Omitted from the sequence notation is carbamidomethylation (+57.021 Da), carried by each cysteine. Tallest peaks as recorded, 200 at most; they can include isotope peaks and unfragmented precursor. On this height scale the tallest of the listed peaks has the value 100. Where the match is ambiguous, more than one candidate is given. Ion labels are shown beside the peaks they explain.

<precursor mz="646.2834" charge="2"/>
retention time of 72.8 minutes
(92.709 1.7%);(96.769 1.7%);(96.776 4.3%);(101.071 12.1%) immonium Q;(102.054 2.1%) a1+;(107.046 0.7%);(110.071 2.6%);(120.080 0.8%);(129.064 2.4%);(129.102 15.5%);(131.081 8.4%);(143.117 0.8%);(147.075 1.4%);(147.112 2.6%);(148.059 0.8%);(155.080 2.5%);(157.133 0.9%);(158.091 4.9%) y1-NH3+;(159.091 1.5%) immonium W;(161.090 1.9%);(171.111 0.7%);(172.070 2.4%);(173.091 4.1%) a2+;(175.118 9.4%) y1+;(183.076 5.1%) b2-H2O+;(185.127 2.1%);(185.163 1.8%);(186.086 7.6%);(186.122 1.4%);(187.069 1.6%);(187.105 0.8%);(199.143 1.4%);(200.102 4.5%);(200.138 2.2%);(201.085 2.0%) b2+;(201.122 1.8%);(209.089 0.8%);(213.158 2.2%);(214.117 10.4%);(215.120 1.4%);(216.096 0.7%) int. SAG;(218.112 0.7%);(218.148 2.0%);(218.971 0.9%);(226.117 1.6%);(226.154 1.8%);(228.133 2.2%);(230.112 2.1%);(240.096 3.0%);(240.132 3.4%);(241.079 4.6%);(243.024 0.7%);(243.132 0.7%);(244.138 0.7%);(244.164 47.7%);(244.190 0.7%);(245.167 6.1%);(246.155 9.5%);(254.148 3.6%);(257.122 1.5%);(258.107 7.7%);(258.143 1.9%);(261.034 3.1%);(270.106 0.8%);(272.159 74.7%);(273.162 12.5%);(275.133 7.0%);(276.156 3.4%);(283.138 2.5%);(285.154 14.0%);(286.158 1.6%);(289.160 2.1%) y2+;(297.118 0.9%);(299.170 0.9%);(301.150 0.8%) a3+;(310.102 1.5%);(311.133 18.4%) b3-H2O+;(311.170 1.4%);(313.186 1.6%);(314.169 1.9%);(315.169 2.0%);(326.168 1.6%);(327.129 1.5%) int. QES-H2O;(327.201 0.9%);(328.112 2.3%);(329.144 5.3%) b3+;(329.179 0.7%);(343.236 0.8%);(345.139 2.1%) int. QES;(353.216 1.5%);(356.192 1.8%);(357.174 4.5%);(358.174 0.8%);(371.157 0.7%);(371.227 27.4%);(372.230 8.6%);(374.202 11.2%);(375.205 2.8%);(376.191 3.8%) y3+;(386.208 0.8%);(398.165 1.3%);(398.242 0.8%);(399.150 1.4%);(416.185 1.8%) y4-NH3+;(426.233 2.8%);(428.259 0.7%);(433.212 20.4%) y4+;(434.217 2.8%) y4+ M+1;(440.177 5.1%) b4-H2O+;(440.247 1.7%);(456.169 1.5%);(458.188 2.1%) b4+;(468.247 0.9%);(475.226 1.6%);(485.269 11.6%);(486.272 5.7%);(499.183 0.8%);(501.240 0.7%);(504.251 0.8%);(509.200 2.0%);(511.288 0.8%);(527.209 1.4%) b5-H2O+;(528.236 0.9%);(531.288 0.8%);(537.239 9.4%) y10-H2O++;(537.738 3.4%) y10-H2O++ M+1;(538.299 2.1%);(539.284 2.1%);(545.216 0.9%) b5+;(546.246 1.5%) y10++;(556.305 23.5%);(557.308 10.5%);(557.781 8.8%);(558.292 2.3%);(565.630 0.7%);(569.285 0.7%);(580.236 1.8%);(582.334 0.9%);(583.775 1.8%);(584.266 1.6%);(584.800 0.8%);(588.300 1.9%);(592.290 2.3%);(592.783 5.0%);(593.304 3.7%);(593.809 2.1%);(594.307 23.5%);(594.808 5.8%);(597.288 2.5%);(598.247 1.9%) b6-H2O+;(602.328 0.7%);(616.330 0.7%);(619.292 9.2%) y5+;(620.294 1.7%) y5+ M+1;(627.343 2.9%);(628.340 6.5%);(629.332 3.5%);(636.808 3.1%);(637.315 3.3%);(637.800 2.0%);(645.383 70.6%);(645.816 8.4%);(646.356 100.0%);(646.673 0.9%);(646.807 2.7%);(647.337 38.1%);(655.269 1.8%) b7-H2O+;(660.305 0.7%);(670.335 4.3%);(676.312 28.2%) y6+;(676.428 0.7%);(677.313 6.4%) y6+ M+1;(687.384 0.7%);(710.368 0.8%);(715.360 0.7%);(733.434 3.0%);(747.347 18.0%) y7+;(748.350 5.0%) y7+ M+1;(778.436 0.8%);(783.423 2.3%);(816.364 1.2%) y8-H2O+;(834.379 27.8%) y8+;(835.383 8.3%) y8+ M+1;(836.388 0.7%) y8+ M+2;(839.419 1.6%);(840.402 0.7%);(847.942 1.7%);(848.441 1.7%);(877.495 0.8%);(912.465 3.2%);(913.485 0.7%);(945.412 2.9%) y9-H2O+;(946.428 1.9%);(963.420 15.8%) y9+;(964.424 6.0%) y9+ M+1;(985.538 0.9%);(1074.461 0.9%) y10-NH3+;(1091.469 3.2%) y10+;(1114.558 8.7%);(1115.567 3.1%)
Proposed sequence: EAQESAGWGSNR (near certain)
Chemical formula: C52H78N18O21 | Monoisotopic mass: 1290.5589 Da | Precursor mass error: -5.1 ppm | Backbone bonds with an ion: 10 of 11 | Neutral mass: 1290.552 Da | Peptide ends: one end was not made by the enzyme | Order not shown by the fragments: E1-A2

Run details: The digesting enzyme was trypsin. Instrument and fragmentation method: Q Exactive, HCD.